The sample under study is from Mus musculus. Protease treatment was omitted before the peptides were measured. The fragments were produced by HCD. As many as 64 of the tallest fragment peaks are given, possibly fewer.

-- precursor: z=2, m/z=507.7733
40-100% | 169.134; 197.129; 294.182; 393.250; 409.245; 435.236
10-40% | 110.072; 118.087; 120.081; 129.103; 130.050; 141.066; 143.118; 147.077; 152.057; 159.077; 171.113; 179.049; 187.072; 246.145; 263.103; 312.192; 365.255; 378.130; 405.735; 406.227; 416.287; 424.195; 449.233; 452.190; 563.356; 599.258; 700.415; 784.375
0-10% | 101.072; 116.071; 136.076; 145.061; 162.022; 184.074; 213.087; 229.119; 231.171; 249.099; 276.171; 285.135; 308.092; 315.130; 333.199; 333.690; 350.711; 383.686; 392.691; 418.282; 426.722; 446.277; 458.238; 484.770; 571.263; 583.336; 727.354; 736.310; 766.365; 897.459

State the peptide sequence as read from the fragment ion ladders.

The precursor, m/z 507.7733 with charge state 2+, has neutral mass 1013.532 Da.

y series, read from the C-terminus, starting from water plus a proton (19.018):
y1 118.087: +99.069 = V
y2 231.171: +113.084 = L/I
y4 416.287: +185.116 = a gap, perhaps G + K
y5 563.356: +147.069 = F
y6 700.415: +137.059 = H
From the last y ion to the intact peptide (MH+): 314.12 = a gap, perhaps Q + W

For the b series, read from the N-terminus and start from a proton (1.007):
b? 187.072: +186.065 = a gap, perhaps W, or A + D, or E + G
b? 315.130: +128.058 = Q
b? 452.190: +137.060 = H
b? 599.258: +147.068 = F
b? 727.354: +128.096 = K
b? 784.375: +57.021 = G
b? 897.459: +113.084 = L/I
Mass difference, last b ion to MH+ minus H2O: 99.07 = V

Combined: <gap 186.065>QHFKGLV. These steps give only the mass of each gap. L stands for leucine or isoleucine, which have the same mass.

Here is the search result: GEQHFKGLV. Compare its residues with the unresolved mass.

GE weighs 186.064, for the gap of 186.065.
Calculated mass 1013.529 Da; observed 1013.532 Da.

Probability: 99%
Peak assignments: 101.072 (immonium Q) | 110.072 (immonium H) | 118.087 (y1) | 120.081 (immonium F) | 159.077 (a2) | 187.072 (b2) | 231.171 (y2) | 315.130 (b3) | 350.711 (y6(2+)) | 383.686 (b7-H2O(2+)) | 392.691 (b7(2+)) | 406.227 (y7-NH3(2+)) | 416.287 (y4) | 424.195 (a4) | 446.277 (internal FKGL) | 449.233 (b8(2+)) | 452.190 (b4) | 563.356 (y5) | 571.263 (a5) | 599.258 (b5) | 700.415 (y6) | 727.354 (b6) | 766.365 (b7-H2O) | 784.375 (b7) | 897.459 (b8)